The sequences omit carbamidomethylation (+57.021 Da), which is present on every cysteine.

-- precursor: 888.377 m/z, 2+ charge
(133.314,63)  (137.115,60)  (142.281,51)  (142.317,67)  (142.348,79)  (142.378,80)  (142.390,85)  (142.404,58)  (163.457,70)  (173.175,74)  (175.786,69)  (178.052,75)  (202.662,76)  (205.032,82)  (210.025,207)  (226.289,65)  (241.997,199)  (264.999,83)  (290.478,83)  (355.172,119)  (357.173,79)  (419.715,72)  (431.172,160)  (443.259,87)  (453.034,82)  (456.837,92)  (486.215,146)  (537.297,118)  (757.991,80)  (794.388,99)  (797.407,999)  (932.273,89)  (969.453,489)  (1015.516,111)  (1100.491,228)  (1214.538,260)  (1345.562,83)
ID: MGGGGAMNMGDPYGSGGQK(+4.03) (prob. 0.90)
Theoretical neutral mass: 1774.7375 Da; Explained intensity: 47%; Bonds covered: 6 of 18; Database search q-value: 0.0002; Neutral mass: 1774.739 Da
Assignments:
  537.297 y6
  797.407 y8
  969.453 y10
  1100.491 y11
  1214.538 y12
  1345.562 y13
  431.172 b6

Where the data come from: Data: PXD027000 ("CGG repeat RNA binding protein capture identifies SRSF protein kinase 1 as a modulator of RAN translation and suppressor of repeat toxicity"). The sample was taken from Homo sapiens. Peptides were generated by digestion with trypsin. Spectra from Orbitrap Fusion, fragmentation method HCD.